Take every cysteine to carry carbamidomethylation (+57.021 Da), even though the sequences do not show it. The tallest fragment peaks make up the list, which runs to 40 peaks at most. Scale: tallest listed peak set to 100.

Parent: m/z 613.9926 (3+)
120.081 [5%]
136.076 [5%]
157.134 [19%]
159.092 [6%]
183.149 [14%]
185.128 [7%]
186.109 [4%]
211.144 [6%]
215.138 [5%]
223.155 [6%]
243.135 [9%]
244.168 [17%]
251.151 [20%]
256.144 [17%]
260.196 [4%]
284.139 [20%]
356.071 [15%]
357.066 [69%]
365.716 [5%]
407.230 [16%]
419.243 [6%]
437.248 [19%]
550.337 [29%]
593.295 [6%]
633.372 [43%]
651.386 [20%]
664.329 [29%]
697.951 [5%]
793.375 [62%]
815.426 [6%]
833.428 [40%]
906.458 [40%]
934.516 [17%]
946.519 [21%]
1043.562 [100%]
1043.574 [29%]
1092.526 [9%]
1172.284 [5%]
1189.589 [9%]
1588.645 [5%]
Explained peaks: 244.168 -> y2 +PK, 407.230 -> y3 +Y, 593.295 -> y5 +AD, 664.329 -> y6 +A, 793.375 -> y7 +E, 906.458 -> y8 +L, 1092.526 -> y9 +W, 1189.589 -> y10 +P, 251.151 -> b2 +HI, 437.248 -> b4 +SV, 550.337 -> b5 +I, 651.386 -> b6 +T, 934.516 -> b8 +PW, 419.243 -> b4-H2O, 633.372 -> b6-H2O, 365.716 -> b7-H2O++, 223.155 -> a2, 215.138 -> internal IT, 243.135 -> internal LE, 256.144 -> internal PW-CO, 284.139 -> internal PW, 136.076 -> imm(Y), 159.092 -> imm(W)
First choice: HISVITPWLEAADYPK [99%]
Molecular formula: C87H130N20O24
Theoretical neutral mass: 1838.9567 Da
Error: -0.4 ppm
Intensity explained: 54%
Protein: Beta-1,4-mannosyltransferase (LOC113497859, A0A7E5VYN9)
Residues: 322-337
Protein's organism: Trichoplusia ni
Neutral mass: 1838.956 Da

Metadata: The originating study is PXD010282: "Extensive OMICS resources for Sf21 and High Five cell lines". Species in the dataset: Spodoptera frugiperda and Trichoplusia ni. Sample details: strain: High Five; material: cells; extract: tryptic peptides, high pH reversed-phase prefractionated; method: MaxQuant Andromeda peak list, HCD FTMS. Proteins were proteolysed with trypsin. Multiply charged fragments may be listed at their singly charged m/z, since the data were charge-deconvoluted.